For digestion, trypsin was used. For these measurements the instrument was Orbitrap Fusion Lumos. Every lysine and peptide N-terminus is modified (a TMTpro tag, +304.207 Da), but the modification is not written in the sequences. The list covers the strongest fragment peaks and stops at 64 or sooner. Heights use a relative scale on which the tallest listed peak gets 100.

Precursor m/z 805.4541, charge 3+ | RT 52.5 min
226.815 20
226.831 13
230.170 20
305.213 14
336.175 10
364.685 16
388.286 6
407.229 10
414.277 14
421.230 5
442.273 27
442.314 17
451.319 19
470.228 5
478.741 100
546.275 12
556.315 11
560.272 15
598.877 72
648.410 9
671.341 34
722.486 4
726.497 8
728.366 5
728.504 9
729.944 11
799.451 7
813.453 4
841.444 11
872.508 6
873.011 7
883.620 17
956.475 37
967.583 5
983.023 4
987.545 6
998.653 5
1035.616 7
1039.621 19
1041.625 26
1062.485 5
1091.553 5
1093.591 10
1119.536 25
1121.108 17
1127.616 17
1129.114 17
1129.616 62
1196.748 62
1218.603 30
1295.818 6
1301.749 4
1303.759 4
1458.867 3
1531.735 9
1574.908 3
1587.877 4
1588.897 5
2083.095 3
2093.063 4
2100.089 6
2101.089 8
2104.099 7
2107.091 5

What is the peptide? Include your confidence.
HNDGLDYVPTDKK - 99%

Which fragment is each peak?
whole tag	305.213
b3²⁺	336.175
b4²⁺	364.685
a1	414.277
b5²⁺	421.230
b1	442.273
y2²⁺	442.314
y1	451.319
b6-NH3²⁺	470.228
b6²⁺	478.741
b2	556.315
b7²⁺	560.272
y5²⁺	598.877
y6²⁺	648.410
b3	671.341
b4	728.366
y7²⁺	729.944
precursor-H2O³⁺	799.451
a5	813.453
b5	841.444
y10²⁺	872.508
y10²⁺ M+1	873.011
y2	883.620
b6	956.475
y3	998.653
b7	1119.536
y5	1196.748
b8	1218.603
y6	1295.818
y7	1458.867
b11	1531.735

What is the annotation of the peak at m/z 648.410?
m/z 648.410: y6²⁺, the last 6 residues (VPTDKK), charge 2+.

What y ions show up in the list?
y1, y2, y3, y5, y6, y7 and y10.